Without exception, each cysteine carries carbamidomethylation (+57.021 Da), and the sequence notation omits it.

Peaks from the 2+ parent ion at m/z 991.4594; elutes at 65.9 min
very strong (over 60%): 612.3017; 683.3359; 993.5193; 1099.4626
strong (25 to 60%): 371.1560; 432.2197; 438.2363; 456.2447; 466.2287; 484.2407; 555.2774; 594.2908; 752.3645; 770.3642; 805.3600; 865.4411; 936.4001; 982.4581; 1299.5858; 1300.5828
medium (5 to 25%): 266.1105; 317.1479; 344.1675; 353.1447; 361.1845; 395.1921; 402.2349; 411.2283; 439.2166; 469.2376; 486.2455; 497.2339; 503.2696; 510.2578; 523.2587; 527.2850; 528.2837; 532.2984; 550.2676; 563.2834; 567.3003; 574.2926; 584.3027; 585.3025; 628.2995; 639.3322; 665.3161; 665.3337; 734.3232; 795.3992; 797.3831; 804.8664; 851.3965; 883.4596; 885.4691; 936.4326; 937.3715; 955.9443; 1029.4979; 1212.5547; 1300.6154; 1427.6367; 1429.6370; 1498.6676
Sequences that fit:
#1 APDSIAGASIYMACAAAGER: 99%
PTMs: only the fixed ones | Calculated mass: 1980.9033 Da | Error: +0.5 ppm | Share of listed intensity explained: 69% | Backbone bonds with an ion: 14 of 19 | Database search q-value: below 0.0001 | Residues the ladder does not order: P2-S4, G18-R20
Assignments:
b3-H2O: 266.11
b4-H2O: 353.14
y3: 361.18
b4: 371.16
y4: 432.22
a5: 456.24
b5-H2O: 466.23
b5: 484.24
a6: 527.29
b6: 555.28
y6: 574.29
a7: 584.30
b7-H2O: 594.29
b7: 612.30
b8-H2O: 665.33
b8: 683.34
y7: 734.32
b9-H2O: 752.36
b9: 770.36
y16-H2O++: 797.38
y8: 805.36
b10-H2O: 865.44
b10: 883.46
y9: 936.40
y19++: 955.94
precursor-H2O++: 982.46
y10: 1099.46
y11: 1212.55
y12: 1299.59
y12 iso1: 1300.58
y14: 1427.64
y15: 1498.67

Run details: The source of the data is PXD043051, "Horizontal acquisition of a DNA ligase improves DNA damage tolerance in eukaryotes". The analysed material came from Adineta vaga. Sample details: material: whole animal soluble protein extract. The protein sample was treated with trypsin for digestion. Measurements were performed with timsTOF Pro as the instrument.